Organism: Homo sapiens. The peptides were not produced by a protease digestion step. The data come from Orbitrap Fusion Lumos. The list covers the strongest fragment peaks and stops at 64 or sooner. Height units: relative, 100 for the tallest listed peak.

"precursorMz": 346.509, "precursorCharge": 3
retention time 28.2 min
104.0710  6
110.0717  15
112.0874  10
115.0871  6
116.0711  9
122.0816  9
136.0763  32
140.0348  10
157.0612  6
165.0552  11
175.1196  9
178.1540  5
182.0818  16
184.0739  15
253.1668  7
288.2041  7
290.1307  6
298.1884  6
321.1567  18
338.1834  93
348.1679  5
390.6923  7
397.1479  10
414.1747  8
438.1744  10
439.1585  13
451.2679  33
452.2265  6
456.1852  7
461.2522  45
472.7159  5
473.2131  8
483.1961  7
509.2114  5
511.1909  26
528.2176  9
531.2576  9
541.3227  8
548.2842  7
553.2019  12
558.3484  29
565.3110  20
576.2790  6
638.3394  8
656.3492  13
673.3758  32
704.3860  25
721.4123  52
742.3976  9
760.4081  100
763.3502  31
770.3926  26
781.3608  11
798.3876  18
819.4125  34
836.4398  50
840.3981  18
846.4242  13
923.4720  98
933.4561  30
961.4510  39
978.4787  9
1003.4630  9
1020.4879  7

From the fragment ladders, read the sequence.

Precursor m/z = 346.509, charge = 3+, neutral mass = 1036.505 Da.

y ions, from the C-terminus, starting at water plus a proton (19.018):
y1 182.0818: +163.0640 = Y
y2 338.1834: +156.1016 = R
y3 451.2679: +113.0845 = L/I
y4 565.3110: +114.0431 = N
y5 721.4123: +156.1013 = R
y6 836.4398: +115.0275 = D
y7 923.4720: +87.0322 = S
Last y ion to whole peptide (MH+): 114.04 = N

This spectrum was matched to NSDRNIRY, which has a computed mass of 1036.505 Da. Note that the steps do not separate L from I.

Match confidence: 0.99
Assignments: immonium R-NH3 112.0874, immonium Y 136.0763, y1 182.0818, b2-H2O 184.0739, y2-NH3 321.1567, y2 338.1834, y3 451.2679, b4-NH3 456.1852, b4 473.2131, y4-NH3 548.2842, y4 565.3110, y5-NH3 704.3860, y5 721.4123, y6-NH3 819.4125, y6 836.4398, y7 923.4720